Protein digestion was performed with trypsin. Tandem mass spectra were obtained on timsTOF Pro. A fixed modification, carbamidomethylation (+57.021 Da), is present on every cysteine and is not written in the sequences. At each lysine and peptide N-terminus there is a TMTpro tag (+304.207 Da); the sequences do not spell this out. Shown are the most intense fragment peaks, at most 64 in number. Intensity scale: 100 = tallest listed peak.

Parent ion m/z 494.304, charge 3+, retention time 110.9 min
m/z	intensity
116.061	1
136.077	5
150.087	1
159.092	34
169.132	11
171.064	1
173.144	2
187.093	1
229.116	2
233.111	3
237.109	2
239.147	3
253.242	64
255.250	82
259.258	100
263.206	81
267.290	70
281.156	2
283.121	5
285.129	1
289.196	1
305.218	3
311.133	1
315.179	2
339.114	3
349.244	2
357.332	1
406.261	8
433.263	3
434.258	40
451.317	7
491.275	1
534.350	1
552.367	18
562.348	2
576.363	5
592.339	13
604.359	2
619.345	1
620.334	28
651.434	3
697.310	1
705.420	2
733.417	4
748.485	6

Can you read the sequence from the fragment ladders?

Neutral mass 1479.890 Da (precursor m/z 494.304, 3+).

The y ions, taken from the C-terminus, build up from water plus a proton (19.018):
y1 451.317: +432.299 = K(+304.21)
y2 552.367: +101.050 = T
y3 651.434: +99.067 = V
y4 748.485: +97.051 = P
The whole peptide (MH+) lies 732.41 above the last y ion, matching a gap, not read here

b ladder as read from the N-terminus, with a proton (1.007) as the base:
b1 434.258: +433.251 = E with the terminal +304.21
b2 620.334: +186.076 = W
b3 733.417: +113.083 = L/I

Record: peptide EWIPVTK, matched; mass 1479.895 Da, calculated. Caveat: nothing in these steps tells L from I.

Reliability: almost certain
Peaks accounted for: {"451.32": "y1", "552.37": "y2", "651.43": "y3", "748.49": "y4", "434.26": "b1", "620.33": "b2", "733.42": "b3", "534.35": "y2-H2O", "406.26": "a1", "592.34": "a2", "705.42": "a3", "159.09": "imm. W"}